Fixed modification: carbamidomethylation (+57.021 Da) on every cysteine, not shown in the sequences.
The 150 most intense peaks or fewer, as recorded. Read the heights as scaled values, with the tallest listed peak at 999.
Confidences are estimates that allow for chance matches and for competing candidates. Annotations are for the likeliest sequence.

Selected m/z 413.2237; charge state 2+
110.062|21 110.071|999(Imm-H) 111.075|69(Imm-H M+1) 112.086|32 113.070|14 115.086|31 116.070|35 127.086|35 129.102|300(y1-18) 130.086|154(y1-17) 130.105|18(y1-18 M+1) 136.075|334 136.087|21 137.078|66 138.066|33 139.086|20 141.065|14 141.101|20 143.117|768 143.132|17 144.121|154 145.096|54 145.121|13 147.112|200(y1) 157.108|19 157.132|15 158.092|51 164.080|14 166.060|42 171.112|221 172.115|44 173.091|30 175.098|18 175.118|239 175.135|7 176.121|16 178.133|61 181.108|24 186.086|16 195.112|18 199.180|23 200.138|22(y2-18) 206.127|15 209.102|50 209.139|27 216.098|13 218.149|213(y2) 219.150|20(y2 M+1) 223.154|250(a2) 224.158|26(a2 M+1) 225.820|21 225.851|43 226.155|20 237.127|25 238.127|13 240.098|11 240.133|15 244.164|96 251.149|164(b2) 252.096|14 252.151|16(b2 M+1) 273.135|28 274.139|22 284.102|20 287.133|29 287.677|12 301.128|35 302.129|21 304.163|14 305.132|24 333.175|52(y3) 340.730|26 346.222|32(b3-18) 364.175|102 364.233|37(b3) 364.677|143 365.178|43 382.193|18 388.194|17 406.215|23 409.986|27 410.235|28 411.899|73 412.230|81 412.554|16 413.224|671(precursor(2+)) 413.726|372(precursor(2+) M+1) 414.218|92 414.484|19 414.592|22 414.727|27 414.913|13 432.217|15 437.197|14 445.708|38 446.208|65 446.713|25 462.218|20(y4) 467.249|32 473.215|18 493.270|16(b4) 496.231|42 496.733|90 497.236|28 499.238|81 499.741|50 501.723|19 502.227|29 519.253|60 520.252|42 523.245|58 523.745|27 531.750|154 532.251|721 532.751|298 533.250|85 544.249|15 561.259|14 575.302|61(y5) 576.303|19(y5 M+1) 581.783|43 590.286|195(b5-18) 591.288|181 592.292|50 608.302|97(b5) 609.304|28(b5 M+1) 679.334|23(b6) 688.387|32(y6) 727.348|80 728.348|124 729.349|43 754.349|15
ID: HIIEN[Deamidated]AK
Est. probability: 0.99
PTMs: deamidation on N5
Precursor mass error: -7.7 ppm
Cleavages seen: 6 of 6
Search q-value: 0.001
Observed mass: 824.433 Da
Residues whose order the peaks leave open: none

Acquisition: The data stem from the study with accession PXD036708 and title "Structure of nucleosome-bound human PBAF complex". This sample is of Homo sapiens origin. Recorded for this sample: strain: Expi293F; material: purified recombinant PBAF complex bound to acetylated nucleosome; treatment: DSS cross-linking with ADP-BeF3. The sample was digested using trypsin. Spectra were recorded on Q Exactive using HCD fragmentation.